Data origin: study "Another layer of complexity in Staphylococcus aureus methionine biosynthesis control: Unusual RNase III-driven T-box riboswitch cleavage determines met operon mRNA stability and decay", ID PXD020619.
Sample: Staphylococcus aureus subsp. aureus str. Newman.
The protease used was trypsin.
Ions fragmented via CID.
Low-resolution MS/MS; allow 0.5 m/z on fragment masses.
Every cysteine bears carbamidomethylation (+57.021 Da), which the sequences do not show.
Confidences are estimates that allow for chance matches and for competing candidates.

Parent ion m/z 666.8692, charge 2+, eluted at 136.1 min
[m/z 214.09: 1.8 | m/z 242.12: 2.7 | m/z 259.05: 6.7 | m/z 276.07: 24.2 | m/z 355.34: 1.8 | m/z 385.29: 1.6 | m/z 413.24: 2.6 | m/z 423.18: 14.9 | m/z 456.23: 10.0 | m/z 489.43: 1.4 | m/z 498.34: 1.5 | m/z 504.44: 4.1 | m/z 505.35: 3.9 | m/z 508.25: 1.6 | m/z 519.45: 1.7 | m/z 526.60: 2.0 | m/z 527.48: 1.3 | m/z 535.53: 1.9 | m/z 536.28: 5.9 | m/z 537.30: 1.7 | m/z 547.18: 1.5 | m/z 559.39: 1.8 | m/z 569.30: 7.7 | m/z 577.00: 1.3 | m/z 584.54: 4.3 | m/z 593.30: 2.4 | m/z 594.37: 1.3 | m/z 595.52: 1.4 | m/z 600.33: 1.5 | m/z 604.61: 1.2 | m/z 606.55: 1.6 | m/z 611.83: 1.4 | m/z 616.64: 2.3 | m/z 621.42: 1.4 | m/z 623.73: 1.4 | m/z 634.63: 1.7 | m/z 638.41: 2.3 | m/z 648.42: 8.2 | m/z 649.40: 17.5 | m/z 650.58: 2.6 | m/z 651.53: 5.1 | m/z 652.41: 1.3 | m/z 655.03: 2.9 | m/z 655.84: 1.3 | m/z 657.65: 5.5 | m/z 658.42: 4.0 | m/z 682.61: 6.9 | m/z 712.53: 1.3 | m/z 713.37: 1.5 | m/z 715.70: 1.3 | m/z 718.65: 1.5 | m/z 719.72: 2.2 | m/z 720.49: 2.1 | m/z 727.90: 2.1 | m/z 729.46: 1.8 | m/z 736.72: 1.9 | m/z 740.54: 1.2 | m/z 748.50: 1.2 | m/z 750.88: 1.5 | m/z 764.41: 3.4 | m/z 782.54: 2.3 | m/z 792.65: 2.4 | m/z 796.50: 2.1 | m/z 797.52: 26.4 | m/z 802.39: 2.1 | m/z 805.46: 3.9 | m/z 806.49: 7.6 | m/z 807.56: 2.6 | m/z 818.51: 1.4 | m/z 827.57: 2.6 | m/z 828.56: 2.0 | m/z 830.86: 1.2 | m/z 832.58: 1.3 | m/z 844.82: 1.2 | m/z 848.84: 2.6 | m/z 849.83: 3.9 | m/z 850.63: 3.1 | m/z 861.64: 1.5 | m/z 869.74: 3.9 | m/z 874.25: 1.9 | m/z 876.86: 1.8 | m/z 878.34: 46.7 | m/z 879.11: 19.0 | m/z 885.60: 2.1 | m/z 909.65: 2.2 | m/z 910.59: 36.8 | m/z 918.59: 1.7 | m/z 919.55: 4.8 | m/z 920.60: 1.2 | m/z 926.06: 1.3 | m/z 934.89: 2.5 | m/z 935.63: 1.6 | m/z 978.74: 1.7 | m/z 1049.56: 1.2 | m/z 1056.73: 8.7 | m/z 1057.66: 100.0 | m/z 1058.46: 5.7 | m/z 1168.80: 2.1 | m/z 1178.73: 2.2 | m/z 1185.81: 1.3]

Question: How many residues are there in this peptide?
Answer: Number of residues: 11.

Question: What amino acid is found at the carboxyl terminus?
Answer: That is lysine (K).

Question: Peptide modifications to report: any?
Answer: Yes, this peptide has a heavy SILAC label on K11.

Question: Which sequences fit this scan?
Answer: FQFIDILTAEK[+8.0142] (firm)

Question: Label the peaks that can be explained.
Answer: 259.05 is b_2-NH3+; 276.07 is b_2+; 423.18 is b_3+; 456.23 is y_4+; 536.28 is b_4+; 537.30 is b_4+ 13C; 569.30 is y_5+; 764.41 is b_6+; 797.52 is y_7+; 910.59 is y_8+; 1057.66 is y_9+; 1178.73 is b_10+

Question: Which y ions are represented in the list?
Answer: y4, y5, y7, y8 and y9.